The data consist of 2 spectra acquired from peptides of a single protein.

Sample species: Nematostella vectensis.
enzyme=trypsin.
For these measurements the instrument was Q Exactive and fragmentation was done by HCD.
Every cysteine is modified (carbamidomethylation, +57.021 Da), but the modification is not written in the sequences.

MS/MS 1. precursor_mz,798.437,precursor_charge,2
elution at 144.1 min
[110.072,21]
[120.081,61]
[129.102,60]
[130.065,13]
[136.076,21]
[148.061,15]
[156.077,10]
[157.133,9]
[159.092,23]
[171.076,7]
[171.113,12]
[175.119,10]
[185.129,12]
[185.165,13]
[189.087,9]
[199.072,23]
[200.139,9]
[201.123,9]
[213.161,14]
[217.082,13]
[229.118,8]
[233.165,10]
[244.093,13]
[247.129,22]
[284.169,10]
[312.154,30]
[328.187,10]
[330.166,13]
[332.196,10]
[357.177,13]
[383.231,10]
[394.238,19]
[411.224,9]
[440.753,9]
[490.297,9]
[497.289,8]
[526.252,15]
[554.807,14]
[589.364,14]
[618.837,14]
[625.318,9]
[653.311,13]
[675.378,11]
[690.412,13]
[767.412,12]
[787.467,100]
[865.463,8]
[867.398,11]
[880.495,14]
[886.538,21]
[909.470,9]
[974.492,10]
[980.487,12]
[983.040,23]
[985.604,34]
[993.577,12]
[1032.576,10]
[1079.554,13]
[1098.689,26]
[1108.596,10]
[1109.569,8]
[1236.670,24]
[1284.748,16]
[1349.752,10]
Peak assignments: 148.06 y1; 200.14 b2; 229.12 y2-H2O; 247.13 y2; 357.18 LDQ internal; 394.24 b4; 440.75 b8 2+; 490.30 b5-NH3; 497.29 b9 2+; 554.81 b10 2+; 618.84 b11 2+; 675.38 b12 2+; 767.41 b7; 880.50 b8; 993.58 b9; 1108.60 b10; 1236.67 b11; 1349.75 b12
Suggested sequence: KAPPLEMLLDQLVE (99%)

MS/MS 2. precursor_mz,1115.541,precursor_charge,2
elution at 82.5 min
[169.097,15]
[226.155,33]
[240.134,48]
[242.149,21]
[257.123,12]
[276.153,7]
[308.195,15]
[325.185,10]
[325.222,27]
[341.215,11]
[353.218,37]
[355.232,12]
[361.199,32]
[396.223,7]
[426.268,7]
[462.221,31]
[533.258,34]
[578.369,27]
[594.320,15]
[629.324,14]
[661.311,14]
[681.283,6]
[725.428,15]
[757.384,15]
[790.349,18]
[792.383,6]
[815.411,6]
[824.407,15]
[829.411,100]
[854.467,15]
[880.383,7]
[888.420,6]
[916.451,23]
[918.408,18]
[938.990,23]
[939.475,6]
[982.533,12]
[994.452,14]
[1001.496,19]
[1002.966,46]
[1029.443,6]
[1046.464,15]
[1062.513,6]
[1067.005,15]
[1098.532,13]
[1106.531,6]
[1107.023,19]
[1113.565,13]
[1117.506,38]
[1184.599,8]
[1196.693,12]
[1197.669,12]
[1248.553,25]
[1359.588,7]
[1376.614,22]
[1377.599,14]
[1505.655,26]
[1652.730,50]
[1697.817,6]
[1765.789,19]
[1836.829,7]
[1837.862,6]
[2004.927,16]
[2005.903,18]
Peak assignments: 169.10 PA internal; 226.16 b2; 240.13 PAA internal; 257.12 QQ internal; 276.15 y2; 353.22 PAAI internal; 462.22 y4; 533.26 y5; 578.37 b6; 629.32 PAAIFE internal; 661.31 y6; 725.43 b7; 790.35 y7; 854.47 b8; 918.41 y8; 982.53 b9; 994.45 y18-NH3 2+; 1002.97 y18 2+; 1029.44 y9-NH3; 1046.46 y9; 1067.01 y19 2+; 1106.53 parent-H2O 2+; 1107.02 parent-NH3 2+; 1113.57 b10; 1117.51 y10; 1184.60 b11; 1248.55 y11; 1359.59 y12-NH3; 1376.61 y12; 1505.66 y13; 1652.73 y14; 1697.82 b15; 1765.79 y15; 1836.83 y16; 2004.93 y18
Suggested sequence: PKPAAIFEQMAQQEQAGEEK (99%)

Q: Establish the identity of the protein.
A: Tropomyosin (NEMVEDRAFT_v1g210012, A7SC63).

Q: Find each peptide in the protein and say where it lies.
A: KAPPLEMLLDQLVE (209-222), PKPAAIFEQMAQQEQAGEEK (254-273).

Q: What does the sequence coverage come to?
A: 34/281 residues (12%).